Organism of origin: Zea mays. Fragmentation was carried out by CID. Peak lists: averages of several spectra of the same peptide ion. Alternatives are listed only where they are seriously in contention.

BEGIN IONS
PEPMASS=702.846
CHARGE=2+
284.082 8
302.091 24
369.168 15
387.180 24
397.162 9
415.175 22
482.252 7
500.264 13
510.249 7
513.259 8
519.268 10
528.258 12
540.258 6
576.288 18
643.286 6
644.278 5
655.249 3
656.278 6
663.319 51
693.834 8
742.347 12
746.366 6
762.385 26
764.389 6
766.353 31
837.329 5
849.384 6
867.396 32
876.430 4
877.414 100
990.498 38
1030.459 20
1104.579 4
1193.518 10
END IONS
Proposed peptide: EGDLIDVSGN[+0.9840]SIGK - firm, 99%
Matched intensity: 69%
Cleavages seen: 7 of 13
Order not shown by the fragments: E1-D3, N10-K14
Peaks accounted for:
m/z 284.082: b3-H2O
m/z 302.091: b3
m/z 387.180: a4
m/z 397.162: b4-H2O
m/z 415.175: b4
m/z 500.264: a5
m/z 510.249: b5-H2O
m/z 519.268: y5
m/z 528.258: b5
m/z 576.288: y6
m/z 643.286: b6
m/z 663.319: y7
m/z 693.834: p-H2O++
m/z 742.347: b7
m/z 762.385: y8
m/z 877.414: y9
m/z 990.498: y10